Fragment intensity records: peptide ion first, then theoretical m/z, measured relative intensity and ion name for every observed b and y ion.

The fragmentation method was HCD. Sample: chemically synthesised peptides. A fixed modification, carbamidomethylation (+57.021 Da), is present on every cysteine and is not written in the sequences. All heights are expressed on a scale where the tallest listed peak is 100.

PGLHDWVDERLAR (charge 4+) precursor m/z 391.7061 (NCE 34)
  155.081|4 = b2
  175.119|11 = y1
  180.124|1 = y3^2
  203.116|8 = b4^2
  246.156|5 = y2
  258.174|11 = y4^2
  260.629|6 = b5^2
  268.166|1 = b3
  322.696|100 = y5^2
  353.669|4 = b6^2
  359.240|9 = y3
  380.209|9 = y6^2
  402.528|1 = b10^3
  403.203|1 = b7^2
  405.224|3 = b4
  429.743|14 = y7^2
  432.886|9 = y10^3
  460.717|1 = b8^2
  470.581|1 = y11^3
  489.588|1 = y12^3
  515.341|1 = y4
  520.251|7 = b5
  522.783|21 = y8^2
  580.296|16 = y9^2
  644.384|1 = y5
  648.826|4 = y10^2
  706.331|1 = b6
  759.411|1 = y6
  858.479|1 = y7
  1044.558|1 = y8

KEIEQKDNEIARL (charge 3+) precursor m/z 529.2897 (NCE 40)
  132.102|4 = y1
  236.666|1 = y4^2
  258.145|16 = b2
  288.203|19 = y2
  359.240|100 = y3
  371.229|11 = b3
  378.716|1 = b6^2
  436.230|5 = b7^2
  472.324|64 = y4
  479.769|14 = y8^2
  493.251|1 = b8^2
  500.271|6 = b4
  543.799|5 = y9^2
  557.772|1 = b9^2
  601.367|27 = y5
  608.320|7 = y10^2
  614.314|4 = b10^2
  628.330|5 = b5
  664.862|6 = y11^2
  715.410|47 = y6
  729.383|4 = y12^2
  756.425|1 = b6
  830.437|54 = y7
  871.452|2 = b7
  958.532|21 = y8
  1086.590|3 = y9

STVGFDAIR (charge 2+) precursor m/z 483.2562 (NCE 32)
  175.119|8 = y1
  189.087|22 = b2
  288.155|1 = b3
  288.203|2 = y2
  311.171|2 = y5^2
  339.682|1 = y6^2
  345.177|2 = b4
  359.240|19 = y3
  389.216|2 = y7^2
  439.740|1 = y8^2
  474.267|15 = y4
  621.336|17 = y5
  678.357|100 = y6
  777.425|43 = y7
  878.473|1 = y8

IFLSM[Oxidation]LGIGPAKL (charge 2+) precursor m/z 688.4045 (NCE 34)
  132.102|1 = y1
  260.197|22 = y2
  261.160|100 = b2
  331.234|3 = y3
  374.244|7 = b3
  428.287|23 = y4
  458.270|1 = y9^2
  485.308|61 = y5
  501.786|4 = y10^2
  558.328|2 = y11^2
  598.392|12 = y6
  608.311|5 = b5
  622.857|2 = b12^2
  631.862|2 = y12^2
  655.414|40 = y7
  721.395|1 = b6
  768.498|23 = y8
  778.417|4 = b7
  891.501|1 = b8
  915.533|13 = y9
  948.522|2 = b9
  1002.565|51 = y10
  1115.649|40 = y11
  1244.707|1 = b12
  1262.718|10 = y12

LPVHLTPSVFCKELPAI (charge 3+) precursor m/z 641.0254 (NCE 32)
  132.102|68 = y1
  203.139|15 = y2
  211.144|28 = b2
  300.192|100 = y3
  310.213|25 = b3
  447.271|33 = b4
  661.403|54 = b6
  754.900|73 = b13^2
  811.442|57 = b14^2
  830.444|37 = y7
  845.488|28 = b8
  944.556|47 = b9
  977.512|28 = y8
  1091.625|13 = b10
  1251.655|11 = b11

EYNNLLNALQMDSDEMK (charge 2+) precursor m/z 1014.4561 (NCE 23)
  147.113|11 = y1
  278.153|11 = y2
  293.113|2 = b2
  407.156|2 = b3
  407.196|5 = y3
  521.199|12 = b4
  522.223|8 = y4
  609.255|18 = y5
  634.283|52 = b5
  724.282|30 = y6
  747.367|32 = b6
  811.382|2 = y14^2
  855.322|52 = y7
  861.410|11 = b7
  868.403|17 = y15^2
  932.447|27 = b8
  949.935|2 = y16^2
  983.381|82 = y8
  1045.531|23 = b9
  1096.465|57 = y9
  1167.502|47 = y10
  1173.590|10 = b10
  1281.545|100 = y11
  1304.630|8 = b11
  1394.629|71 = y12
  1419.657|5 = b12
  1507.713|11 = y13
  1621.716|6 = b14
  1621.756|6 = y14

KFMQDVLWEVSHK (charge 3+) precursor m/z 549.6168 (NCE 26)
  147.113|7 = y1
  235.640|1 = y4^2
  276.171|1 = b2
  284.172|6 = y2
  300.161|6 = y5^2
  325.652|6 = b5^2
  371.204|15 = y3
  375.186|7 = b6^2
  393.201|35 = y6^2
  407.211|3 = b3
  449.743|18 = y7^2
  470.272|31 = y4
  524.768|6 = b8^2
  535.270|3 = b4
  556.790|2 = y9^2
  599.315|63 = y5
  620.820|4 = y10^2
  650.297|46 = b5
  686.340|9 = y11^2
  749.365|73 = b6
  750.869|1 = b12^2
  759.874|27 = y12^2
  785.394|100 = y6
  862.449|60 = b7
  898.478|27 = y7
  1048.528|7 = b8
  1112.573|3 = y9
  1177.571|1 = b9

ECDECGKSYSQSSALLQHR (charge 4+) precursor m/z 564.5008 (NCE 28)
  156.593|1 = y2^2
  175.119|12 = y1
  277.164|8 = y4^2
  290.081|10 = b2
  312.178|17 = y2
  333.706|11 = y5^2
  369.224|11 = y6^2
  376.204|3 = y10^3
  405.107|5 = b3
  412.741|12 = y7^2
  430.558|4 = y11^3
  440.236|37 = y3
  456.257|30 = y8^2
  502.267|6 = y13^3
  520.286|14 = y9^2
  521.274|42 = y14^3
  553.320|51 = y4
  563.802|65 = y10^2
  574.618|59 = y15^3
  608.716|2 = b10^2
  617.632|24 = y16^3
  645.333|14 = y11^2
  655.974|100 = y17^3
  666.405|28 = y5
  688.849|30 = y12^2
  709.318|12 = y18^3
  737.442|18 = y6
  781.408|5 = y14^2
  824.474|14 = y7
  861.423|3 = y15^2
  911.506|14 = y8

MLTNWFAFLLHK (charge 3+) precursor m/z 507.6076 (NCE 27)
  147.113|17 = y1
  245.132|28 = b2
  284.172|28 = y2
  329.208|6 = y5^2
  364.726|13 = y6^2
  397.256|25 = y3
  510.340|24 = y4
  531.300|18 = y8^2
  588.322|23 = y9^2
  638.846|83 = y10^2
  646.302|16 = b5
  657.408|52 = y5
  695.388|56 = y11^2
  728.445|100 = y6
  875.514|55 = y7
  1061.593|29 = y8
  1175.636|5 = y9

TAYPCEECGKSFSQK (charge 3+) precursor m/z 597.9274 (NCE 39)
  147.113|38 = y1
  173.092|100 = b2
  255.140|3 = y4^2
  275.171|6 = y2
  336.155|6 = b3
  362.203|10 = y3
  509.272|7 = y4
  596.304|16 = y5
  600.272|4 = y10^2
  680.287|12 = y11^2
  728.813|12 = y12^2
  781.420|11 = y7
  941.451|9 = y8
  1070.494|6 = y9
  1199.536|7 = y10
  1359.567|6 = y11

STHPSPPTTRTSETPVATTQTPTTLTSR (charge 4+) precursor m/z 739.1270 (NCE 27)
  175.119|1 = y1
  212.103|2 = b4^2
  262.151|2 = y2
  326.146|29 = b3
  363.199|6 = y3
  388.219|29 = y7^2
  438.743|11 = y8^2
  476.283|4 = y4
  510.231|6 = b5
  526.590|4 = b15^3
  553.296|2 = y10^2
  559.613|3 = b16^3
  577.330|7 = y5
  582.294|2 = b11^2
  583.292|6 = b17^3
  616.974|3 = b18^3
  650.657|2 = b19^3
  678.378|9 = y6
  683.359|6 = y19^3
  690.331|5 = b13^2
  704.336|1 = b7
  727.026|20 = b21^3
  740.855|38 = b14^2
  775.431|100 = y7
  789.381|2 = b15^2
  838.916|39 = b16^2
  874.434|37 = b17^2
  876.479|34 = y8
  924.958|14 = b18^2
  975.482|5 = b19^2
  1004.537|16 = y9
  1039.511|6 = b20^2
  1090.035|5 = b21^2
  1105.585|4 = y10
  1206.632|2 = y11

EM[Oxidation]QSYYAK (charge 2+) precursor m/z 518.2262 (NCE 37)
  147.113|100 = y1
  218.150|74 = y2
  381.213|60 = y3
  544.277|15 = y4
  631.309|47 = y5
  759.367|14 = y6

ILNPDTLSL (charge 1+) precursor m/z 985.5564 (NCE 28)
  219.134|2 = y2
  227.175|10 = b2
  332.218|1 = y3
  341.218|22 = b3
  433.266|3 = y4
  438.271|2 = b4
  548.293|1 = y5
  553.298|8 = b5
  645.345|100 = y6
  654.346|41 = b6
  759.388|18 = y7
  767.430|25 = b7
  854.462|9 = b8
  872.472|2 = y8

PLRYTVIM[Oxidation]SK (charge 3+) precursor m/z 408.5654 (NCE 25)
  147.113|7 = y1
  184.126|2 = b3^2
  211.144|2 = b2
  234.145|10 = y2
  247.636|6 = y4^2
  265.658|4 = b4^2
  297.170|3 = y5^2
  316.182|19 = b5^2
  365.716|10 = b6^2
  367.245|3 = b3
  381.180|16 = y3
  422.258|5 = b7^2
  494.264|37 = y4
  495.776|4 = b8^2
  507.276|21 = y8^2
  530.309|2 = b4
  563.818|100 = y9^2
  593.333|12 = y5
  631.356|23 = b5
  694.380|3 = y6
  730.425|22 = b6
  843.509|6 = b7
  857.444|1 = y7
  990.544|1 = b8